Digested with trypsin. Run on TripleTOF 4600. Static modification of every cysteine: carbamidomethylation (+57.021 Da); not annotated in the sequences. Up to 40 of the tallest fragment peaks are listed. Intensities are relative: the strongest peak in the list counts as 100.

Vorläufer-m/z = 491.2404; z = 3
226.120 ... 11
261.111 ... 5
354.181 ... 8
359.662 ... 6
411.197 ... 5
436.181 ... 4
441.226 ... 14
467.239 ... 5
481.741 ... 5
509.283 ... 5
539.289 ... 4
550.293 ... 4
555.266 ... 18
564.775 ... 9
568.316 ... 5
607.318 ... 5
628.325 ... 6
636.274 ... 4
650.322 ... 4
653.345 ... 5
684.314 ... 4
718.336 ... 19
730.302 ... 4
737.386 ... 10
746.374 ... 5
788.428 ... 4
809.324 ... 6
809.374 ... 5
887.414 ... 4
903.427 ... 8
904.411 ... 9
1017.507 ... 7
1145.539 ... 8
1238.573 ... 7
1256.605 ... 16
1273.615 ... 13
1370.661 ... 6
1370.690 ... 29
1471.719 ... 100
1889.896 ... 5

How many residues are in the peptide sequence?
It has 11 residues.

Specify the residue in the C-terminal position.
R (arginine).

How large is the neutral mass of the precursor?
Using (m/z − 1.00728) × 3, the mass is 1470.699 Da.

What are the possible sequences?
TPQQLWYNHER, confident, 99%

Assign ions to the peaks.
354.181 = int(PQQ), 359.662 = y5 2+, 441.226 = y3, 550.293 = b5-H2O, 555.266 = y4, 564.775 = y8-NH3 2+, 568.316 = b5, 653.345 = int(PQQLW), 718.336 = y5, 904.411 = y6, 1017.507 = y7, 1145.539 = y8, 1256.605 = y9-NH3, 1273.615 = y9, 1370.661 = y10, 1471.719 = prec

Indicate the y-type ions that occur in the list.
y3, y4, y5, y6, y7, y8, y9 and y10.